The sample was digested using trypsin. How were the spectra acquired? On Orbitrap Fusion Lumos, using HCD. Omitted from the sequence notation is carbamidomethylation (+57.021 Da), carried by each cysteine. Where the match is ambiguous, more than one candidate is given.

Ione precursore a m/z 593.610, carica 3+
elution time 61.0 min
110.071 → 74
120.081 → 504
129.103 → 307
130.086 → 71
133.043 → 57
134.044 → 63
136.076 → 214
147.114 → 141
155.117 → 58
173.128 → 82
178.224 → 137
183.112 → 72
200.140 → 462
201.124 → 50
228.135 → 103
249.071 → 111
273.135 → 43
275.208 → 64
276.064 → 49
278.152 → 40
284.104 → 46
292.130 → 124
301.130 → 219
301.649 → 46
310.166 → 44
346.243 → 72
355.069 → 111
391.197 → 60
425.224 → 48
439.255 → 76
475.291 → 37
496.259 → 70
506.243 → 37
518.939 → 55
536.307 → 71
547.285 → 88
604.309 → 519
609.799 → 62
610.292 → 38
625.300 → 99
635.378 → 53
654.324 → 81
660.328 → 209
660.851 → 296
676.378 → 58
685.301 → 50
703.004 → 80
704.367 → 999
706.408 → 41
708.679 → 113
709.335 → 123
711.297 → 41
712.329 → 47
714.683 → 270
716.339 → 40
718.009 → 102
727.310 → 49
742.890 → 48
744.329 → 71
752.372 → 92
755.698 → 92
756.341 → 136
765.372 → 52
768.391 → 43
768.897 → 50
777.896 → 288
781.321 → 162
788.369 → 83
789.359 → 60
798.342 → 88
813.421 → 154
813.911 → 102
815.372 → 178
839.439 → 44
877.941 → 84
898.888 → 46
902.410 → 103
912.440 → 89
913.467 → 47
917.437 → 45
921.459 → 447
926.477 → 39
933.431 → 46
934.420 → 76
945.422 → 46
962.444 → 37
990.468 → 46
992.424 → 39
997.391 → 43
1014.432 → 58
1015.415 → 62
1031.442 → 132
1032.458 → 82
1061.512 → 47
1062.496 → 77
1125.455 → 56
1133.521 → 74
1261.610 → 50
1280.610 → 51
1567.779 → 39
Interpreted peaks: {"imm F": 120.08, "y1-H2O": 129.10, "imm Y": 136.08, "y1": 147.11, "y8": 1031.44, "b2": 292.13, "y7": 902.41, "y5": 625.30, "y6": 788.37, "y1-NH3": 130.09, "y4": 496.26, "b3": 391.20, "y8-NH3": 1014.43, "y3": 425.22, "y2": 278.15}
Likeliest peptide: YQVQTQENYEAFMK
Confidence: 0.99
Calculated mass: 1777.7981 Da
Explained intensity: 19%
Bond coverage: 10 of 13
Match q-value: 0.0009
Further peaks fit a co-eluting peptide: NLYHSEAFSINFRDAEEAKK/4 at m/z 593.05, with b2 228.14, y2 275.21, y3 346.24, y4 475.29, b6 744.33, b7 815.37, b8 962.44